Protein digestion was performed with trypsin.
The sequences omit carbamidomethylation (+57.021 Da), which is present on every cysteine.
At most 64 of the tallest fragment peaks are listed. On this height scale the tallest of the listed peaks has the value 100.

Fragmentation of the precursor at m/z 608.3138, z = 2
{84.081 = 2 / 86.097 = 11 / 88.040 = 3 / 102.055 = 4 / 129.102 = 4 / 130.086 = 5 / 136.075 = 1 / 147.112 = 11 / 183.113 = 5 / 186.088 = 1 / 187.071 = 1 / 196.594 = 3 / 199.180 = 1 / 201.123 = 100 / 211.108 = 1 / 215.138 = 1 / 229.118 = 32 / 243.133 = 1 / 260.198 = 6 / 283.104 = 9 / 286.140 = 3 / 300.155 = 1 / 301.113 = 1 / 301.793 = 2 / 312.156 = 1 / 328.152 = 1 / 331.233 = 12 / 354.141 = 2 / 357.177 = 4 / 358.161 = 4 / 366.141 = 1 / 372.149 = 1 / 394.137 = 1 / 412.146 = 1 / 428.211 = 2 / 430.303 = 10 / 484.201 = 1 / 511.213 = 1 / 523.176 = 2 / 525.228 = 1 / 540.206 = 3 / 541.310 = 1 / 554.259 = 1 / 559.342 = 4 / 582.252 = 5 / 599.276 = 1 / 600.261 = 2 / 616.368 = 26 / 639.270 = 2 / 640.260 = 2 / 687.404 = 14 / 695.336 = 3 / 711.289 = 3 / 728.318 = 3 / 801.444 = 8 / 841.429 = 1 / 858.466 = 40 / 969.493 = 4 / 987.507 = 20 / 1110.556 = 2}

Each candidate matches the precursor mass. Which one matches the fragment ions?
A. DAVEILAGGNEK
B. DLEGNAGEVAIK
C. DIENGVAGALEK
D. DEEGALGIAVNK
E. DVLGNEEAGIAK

Answer: B

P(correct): 0.99
Assignments: {"Imm-K-NH3": 84.081, "Imm-L/I": 86.097, "a1": 88.040, "Imm-E": 102.055, "y1-H2O": 129.102, "y1-NH3": 130.086, "y1": 147.112, "int. NA": 186.088, "int. EG": 187.071, "a2": 201.123, "b2-H2O": 211.108, "int. LE-CO": 215.138, "b2": 229.118, "int. LE": 243.133, "y2": 260.198, "int. EGN-H2O": 283.104, "int. GEV": 286.140, "int. LEG": 300.155, "int. EGN": 301.113, "y3": 331.233, "int. AGEV": 357.177, "b3": 358.161, "int. EGNA": 372.149, "y4": 430.303, "b5-H2O": 511.213, "y5": 559.342, "b6-H2O": 582.252, "b6": 600.261, "y6": 616.368, "b7-H2O": 639.270, "b7-NH3": 640.260, "y7": 687.404, "y8": 801.444, "y9": 858.466, "y10-H2O": 969.493, "y10": 987.507}